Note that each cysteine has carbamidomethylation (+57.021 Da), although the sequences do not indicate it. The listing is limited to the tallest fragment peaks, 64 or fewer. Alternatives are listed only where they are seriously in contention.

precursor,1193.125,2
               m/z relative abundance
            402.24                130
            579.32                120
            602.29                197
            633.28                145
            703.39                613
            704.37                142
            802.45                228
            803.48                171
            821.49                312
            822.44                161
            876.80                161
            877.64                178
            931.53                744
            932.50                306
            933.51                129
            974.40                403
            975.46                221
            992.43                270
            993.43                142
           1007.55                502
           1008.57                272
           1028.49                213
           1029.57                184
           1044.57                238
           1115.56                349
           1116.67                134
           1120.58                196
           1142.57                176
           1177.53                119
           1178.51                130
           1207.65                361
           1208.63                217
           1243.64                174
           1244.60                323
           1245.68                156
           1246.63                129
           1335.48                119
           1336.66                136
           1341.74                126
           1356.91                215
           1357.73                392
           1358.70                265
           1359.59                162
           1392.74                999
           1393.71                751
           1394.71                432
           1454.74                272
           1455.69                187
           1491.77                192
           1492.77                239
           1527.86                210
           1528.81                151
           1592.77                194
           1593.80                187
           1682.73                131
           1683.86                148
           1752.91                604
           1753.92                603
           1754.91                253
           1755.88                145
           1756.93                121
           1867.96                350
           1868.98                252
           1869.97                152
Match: ATFVVDPQGIIQ(+0.98)AIEVTAEGIGR
Chance of being right: 60%
Runners-up: ATFVVDPQ(+0.98)GIIQAIEVTAEGIGR - 15%
The doubt is over which residue is modified.
Observed mass: 2384.235 Da
Annotation (best match): {"y9": 931.53, "y7": 703.39, "y17": 1752.91, "y17 M+1": 1753.92, "y13": 1357.73, "y18": 1867.96, "y11": 1115.56, "y12": 1244.60, "y9 M+1": 932.50, "b14": 1454.74, "y13 M+1": 1358.70, "y18 M+1": 1868.98, "y10": 1044.57, "y8": 802.45, "b10": 1028.49, "y15": 1527.86, "y6": 602.29, "b14 M+1": 1455.69, "y12 M+1": 1245.68, "y15 M+1": 1528.81, "b6": 633.28, "y7 M+1": 704.37, "y11 M+1": 1116.67, "y4": 402.24, "b13": 1341.74}

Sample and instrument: Digested with trypsin. MS used: LTQ Orbitrap Velos. Fragment m/z values are accurate only to about 0.5.